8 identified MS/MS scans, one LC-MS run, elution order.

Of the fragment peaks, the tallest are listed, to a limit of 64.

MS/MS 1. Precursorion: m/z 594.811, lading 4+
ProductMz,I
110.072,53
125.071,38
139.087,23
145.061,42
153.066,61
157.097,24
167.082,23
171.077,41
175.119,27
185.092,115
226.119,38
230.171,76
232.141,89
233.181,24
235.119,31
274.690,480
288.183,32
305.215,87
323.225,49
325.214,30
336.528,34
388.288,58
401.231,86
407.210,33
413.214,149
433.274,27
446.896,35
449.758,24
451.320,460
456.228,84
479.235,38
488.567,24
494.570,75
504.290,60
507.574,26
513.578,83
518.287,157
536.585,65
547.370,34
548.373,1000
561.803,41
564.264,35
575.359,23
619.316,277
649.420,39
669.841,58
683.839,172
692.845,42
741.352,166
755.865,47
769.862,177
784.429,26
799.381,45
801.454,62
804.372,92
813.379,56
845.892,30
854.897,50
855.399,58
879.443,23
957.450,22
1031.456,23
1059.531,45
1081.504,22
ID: (+304.21)-NRPEPHSDEN(+0.98)GSTTPK(+304.21) via the M+1 peak
Confidence: fairly confident
Other candidates: -
Explained peaks: imm(H) (110.07), internal-GS (145.06), internal-PH (235.12), y2++ (274.69), b2++ (288.18), cleaved tag (305.22), y3++ (325.21), b4++ (401.23), b8+++ (413.21), b5++ (449.76), y1 (451.32), b9+++ (456.23), b10+++ (494.57), b11+++ (513.58), b6++ (518.29), y2 (548.37), b7++ (561.80), b2 (575.36), b8++ (619.32), y3 (649.42), b9++ (683.84), b10++ (741.35), b11++ (769.86), b4-NH3 (784.43), b4 (801.45), b12-H2O++ (804.37), b12++ (813.38), b13-H2O++ (854.90), b13-H2O++ iso1 (855.40)

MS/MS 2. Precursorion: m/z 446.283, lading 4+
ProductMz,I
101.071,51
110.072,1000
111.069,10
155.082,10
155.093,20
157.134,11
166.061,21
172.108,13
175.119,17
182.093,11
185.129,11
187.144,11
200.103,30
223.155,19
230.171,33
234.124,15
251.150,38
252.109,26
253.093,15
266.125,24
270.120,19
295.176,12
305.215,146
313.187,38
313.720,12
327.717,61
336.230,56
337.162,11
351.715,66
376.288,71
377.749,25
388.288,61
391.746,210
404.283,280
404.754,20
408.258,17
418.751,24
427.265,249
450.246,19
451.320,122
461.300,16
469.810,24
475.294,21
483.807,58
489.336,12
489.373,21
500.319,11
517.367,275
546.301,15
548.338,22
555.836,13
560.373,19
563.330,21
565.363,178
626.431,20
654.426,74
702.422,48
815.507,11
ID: (+304.21)-VLHQALLHNK(+304.21) via the M+1 peak
Confidence: confident
Other candidates: -
Explained peaks: imm(Q) (101.07), imm(H) (110.07), internal-AL-CO (157.13), internal-QA-CO (172.11), internal-AL (185.13), internal-QA (200.10), internal-LH-CO (223.16), internal-LH (251.15), internal-HN (252.11), internal-HQ (266.13), cleaved tag (305.22), internal-QAL (313.19), b3++ (327.72), internal-HQA (337.16), y3++ (351.72), a1 (376.29), b4++ (391.75), b1 (404.28), y4++ (408.26), b5-NH3++ (418.75), b5++ (427.27), internal-LHQA (450.25), y1 (451.32), b6-NH3++ (475.29), b6++ (483.81), a2 (489.37), y6++ (500.32), b2 (517.37), y2-NH3 (548.34), y7-NH3++ (555.84), y2 (565.36), a3 (626.43), b3 (654.43), y3 (702.42), y4 (815.51)

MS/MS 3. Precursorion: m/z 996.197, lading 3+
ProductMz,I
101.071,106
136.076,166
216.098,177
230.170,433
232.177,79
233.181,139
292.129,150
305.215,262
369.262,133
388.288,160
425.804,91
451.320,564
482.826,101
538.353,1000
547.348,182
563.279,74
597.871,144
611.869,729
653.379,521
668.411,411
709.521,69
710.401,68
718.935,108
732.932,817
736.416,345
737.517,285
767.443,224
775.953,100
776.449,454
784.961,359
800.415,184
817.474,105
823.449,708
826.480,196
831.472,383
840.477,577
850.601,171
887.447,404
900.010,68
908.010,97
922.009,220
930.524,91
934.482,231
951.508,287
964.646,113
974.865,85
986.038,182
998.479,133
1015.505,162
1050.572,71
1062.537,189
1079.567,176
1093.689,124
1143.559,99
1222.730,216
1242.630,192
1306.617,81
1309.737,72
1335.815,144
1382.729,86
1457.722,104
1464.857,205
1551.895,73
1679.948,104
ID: (+304.21)-K(+304.21)INEELESQYQQSM(+15.99)DSK(+304.21) via the M+1 peak
Confidence: confident
Other candidates: -
Explained peaks: imm(Q) (101.07), imm(Y) (136.08), internal-SQ (216.10), internal-QY (292.13), cleaved tag (305.22), b1++ (369.26), b2++ (425.80), y1 (451.32), b3++ (482.83), y2 (538.35), b4++ (547.35), y7-H2O++ (563.28), b5++ (611.87), y3 (653.38), b6++ (668.41), a1 (709.52), b7++ (732.93), y4-CH4SO (736.42), b1 (737.52), b8-H2O++ (767.44), b8++ (776.45), y4 (800.42), y5-CH4SO (823.45), b9-H2O++ (831.47), b9++ (840.48), b2 (850.60), y5 (887.45), b10++ (922.01), y6-CH4SO (951.51), b3 (964.65), b11++ (986.04), y6-NH3 (998.48), y6 (1015.51), y7-CH4SO (1079.57), b4 (1093.69), y7 (1143.56), b5 (1222.73), y8-CH4SO (1242.63), y8 (1306.62), b6 (1335.82), y10-CH4SO (1457.72), b7 (1464.86), b8 (1551.90), b9 (1679.95)

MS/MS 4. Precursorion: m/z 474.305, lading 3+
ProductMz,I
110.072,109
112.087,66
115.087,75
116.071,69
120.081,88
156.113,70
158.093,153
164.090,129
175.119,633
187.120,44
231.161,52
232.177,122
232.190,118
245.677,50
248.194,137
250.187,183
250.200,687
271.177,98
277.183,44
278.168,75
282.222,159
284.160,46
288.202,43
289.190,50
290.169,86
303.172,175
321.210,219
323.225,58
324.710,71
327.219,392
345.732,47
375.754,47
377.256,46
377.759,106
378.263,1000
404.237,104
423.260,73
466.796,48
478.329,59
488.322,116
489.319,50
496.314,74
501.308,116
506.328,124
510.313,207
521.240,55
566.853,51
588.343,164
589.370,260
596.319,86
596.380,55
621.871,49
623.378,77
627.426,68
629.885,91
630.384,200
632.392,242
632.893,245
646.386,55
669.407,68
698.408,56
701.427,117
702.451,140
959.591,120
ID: (+304.21)-RGSLITSLLR via the M+1 peak
Confidence: confident
Other candidates: -
Explained peaks: imm(R-NH3) (112.09), y1-NH3 (158.09), y1 (175.12), b1++ (231.16), y2-NH3 (271.18), y2 (288.20), b6++ (466.80), y4 (488.32), b2-NH3 (501.31), b7++ (510.31), b8++ (566.85), b3-NH3 (588.34), y5 (589.37), b4-NH3 (701.43), y6 (702.45), y9 (959.59)

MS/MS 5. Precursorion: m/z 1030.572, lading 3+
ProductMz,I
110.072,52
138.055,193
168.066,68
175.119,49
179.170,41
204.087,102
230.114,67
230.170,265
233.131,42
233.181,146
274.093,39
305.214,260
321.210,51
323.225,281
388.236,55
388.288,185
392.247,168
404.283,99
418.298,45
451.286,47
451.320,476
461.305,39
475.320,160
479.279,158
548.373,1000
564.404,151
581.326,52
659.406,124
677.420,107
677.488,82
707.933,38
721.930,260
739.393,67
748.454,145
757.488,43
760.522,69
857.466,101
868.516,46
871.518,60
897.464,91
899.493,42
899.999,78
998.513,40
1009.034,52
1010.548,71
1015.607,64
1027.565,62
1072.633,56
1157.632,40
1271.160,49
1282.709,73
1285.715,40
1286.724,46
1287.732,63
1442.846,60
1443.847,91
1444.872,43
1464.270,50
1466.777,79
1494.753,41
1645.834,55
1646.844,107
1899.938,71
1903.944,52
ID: (+304.21)-SSPYGTLK(+304.21)PEEMSGPGLAEPK(+304.21) via the M+2 peak
Confidence: confident
Other candidates: -
Explained peaks: cleaved tag (305.21), b1 (392.25), a2 (451.29), y1 (451.32), b2 (479.28), y2 (548.37), y3-H2O (659.41), y3 (677.42), b8++ (721.93), b4 (739.39), y4 (748.45), b6 (897.46), b11++ (899.49), b11++ iso1 (900.00), b7 (1010.55), y7 (1015.61), y8 (1072.63), b8 (1442.85), b8 iso1 (1443.85), y13 (1645.83), y13 iso1 (1646.84)

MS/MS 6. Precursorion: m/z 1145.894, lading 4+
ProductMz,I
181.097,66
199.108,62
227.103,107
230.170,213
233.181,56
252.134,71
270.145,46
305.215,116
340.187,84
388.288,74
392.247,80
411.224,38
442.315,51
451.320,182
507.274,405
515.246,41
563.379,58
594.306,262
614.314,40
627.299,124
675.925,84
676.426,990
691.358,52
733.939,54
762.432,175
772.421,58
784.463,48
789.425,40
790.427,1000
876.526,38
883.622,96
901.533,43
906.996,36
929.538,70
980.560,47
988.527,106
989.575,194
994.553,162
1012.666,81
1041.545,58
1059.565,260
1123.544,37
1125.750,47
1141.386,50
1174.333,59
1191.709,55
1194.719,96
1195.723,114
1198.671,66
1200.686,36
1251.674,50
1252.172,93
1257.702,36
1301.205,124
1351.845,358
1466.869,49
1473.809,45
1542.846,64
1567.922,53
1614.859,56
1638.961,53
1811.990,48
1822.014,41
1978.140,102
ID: (+304.21)-SDSPVPTAPTSGGPK(+304.21)PSTASAVPELATDPELEK(+304.21)K(+304.21) via the M+2 peak
Confidence: confident
Other candidates: -
Explained peaks: internal-PT-H2O (181.10), internal-PT (199.11), internal-PE (227.10), internal-PTA-H2O (252.13), internal-PTA (270.15), cleaved tag (305.22), internal-PEL (340.19), b1 (392.25), internal-PELA (411.22), y2++ (442.32), y1 (451.32), b2 (507.27), internal-PSTASA (515.25), y4++ (563.38), b3 (594.31), internal-PELATD (627.30), y6++ (676.43), b4 (691.36), y7++ (733.94), a5 (762.43), b5-H2O (772.42), y8++ (784.46), b5 (790.43), y10++ (876.53), y2 (883.62), internal-PELEK(+304.21) (901.53), y12-H2O++ (980.56), b7 (988.53), y12++ (989.58), b15++ (994.55), y3 (1012.67), b8-H2O (1041.55), b8 (1059.57), y4 (1125.75), b21++ (1251.67), b21++ iso1 (1252.17), b22++ (1301.21), y6 (1351.85), y7 (1466.87), y8 (1567.92), y9 (1638.96), y12 (1978.14)

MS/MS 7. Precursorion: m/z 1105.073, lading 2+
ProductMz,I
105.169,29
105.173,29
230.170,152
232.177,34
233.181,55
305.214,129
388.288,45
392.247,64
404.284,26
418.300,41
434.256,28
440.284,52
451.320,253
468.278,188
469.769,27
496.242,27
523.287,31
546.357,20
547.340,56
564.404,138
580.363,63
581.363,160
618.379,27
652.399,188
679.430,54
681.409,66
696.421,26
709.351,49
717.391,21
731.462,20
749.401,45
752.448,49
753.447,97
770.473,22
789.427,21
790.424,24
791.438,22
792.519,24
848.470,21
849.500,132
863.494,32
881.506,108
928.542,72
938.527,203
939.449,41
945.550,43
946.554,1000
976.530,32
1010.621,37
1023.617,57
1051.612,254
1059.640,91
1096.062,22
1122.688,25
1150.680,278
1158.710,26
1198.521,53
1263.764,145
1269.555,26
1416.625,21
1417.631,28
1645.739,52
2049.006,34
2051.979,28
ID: (+304.21)-SMGETESGDAFLDLK(+304.21) via the M+1 peak
Confidence: confident
Other candidates: -
Explained peaks: cleaved tag (305.21), b1 (392.25), y1 (451.32), b2 (523.29), y2 (564.40), y3 (679.43), b4 (709.35), y4 (792.52), b6 (939.45), y6 (1010.62), prec-NH3++ (1096.06), b9 (1198.52), b10 (1269.56), b11 (1416.63), b11 iso1 (1417.63)

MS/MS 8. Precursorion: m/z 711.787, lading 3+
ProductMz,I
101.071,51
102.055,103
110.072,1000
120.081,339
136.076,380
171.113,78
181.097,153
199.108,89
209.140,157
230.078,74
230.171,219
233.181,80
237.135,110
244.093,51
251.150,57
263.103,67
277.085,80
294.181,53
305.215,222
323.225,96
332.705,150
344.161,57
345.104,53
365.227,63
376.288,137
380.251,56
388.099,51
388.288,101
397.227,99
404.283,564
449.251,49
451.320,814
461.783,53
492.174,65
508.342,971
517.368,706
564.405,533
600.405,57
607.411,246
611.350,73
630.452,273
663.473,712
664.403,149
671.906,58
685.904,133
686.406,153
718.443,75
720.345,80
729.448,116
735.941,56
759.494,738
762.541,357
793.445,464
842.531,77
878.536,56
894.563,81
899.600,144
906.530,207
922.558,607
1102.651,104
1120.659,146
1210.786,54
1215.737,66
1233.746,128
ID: (+304.21)-VIIEYPTLHVVLK(+304.21) via the M+1 peak
Confidence: confident
Other candidates: -
Explained peaks: imm(E) (102.06), imm(H) (110.07), imm(Y) (136.08), internal-PT-CO (171.11), internal-PT-H2O (181.10), internal-PT (199.11), internal-HV-CO (209.14), internal-HV (237.14), internal-LH (251.15), cleaved tag (305.22), a1 (376.29), b1 (404.28), internal-PTLH (449.25), y1 (451.32), b2 (517.37), y2 (564.41), b3 (630.45), y3 (663.47), b9++ (685.90), b9++ iso1 (686.41), b4 (759.49), y4 (762.54), a5 (894.56), y5 (899.60), b5 (922.56), b7-H2O (1102.65), b7 (1120.66), y8 (1210.79), b8-H2O (1215.74), b8 (1233.75)

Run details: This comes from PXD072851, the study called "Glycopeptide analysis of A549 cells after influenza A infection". Host proteins cross-linked to influenza A haemagglutinin were knocked down by siRNA in A549 cells, and the effect on the host proteome and on haemagglutinin glycosylation after infection was measured. Full proteome and glycopeptide-enriched samples were TMT-labelled, pooled and pre-fractionated before LC-MS/MS; these runs are full-proteome fractions of one TMT set. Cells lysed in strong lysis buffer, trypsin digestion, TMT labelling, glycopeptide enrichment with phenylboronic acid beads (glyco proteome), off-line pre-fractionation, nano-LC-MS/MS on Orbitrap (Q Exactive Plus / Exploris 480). Sample conditions: organism: Homo sapiens; influenza A virus; strain: A549; material: cells; fraction: F13. Digestion: trypsin. Tandem mass spectra were obtained by HCD.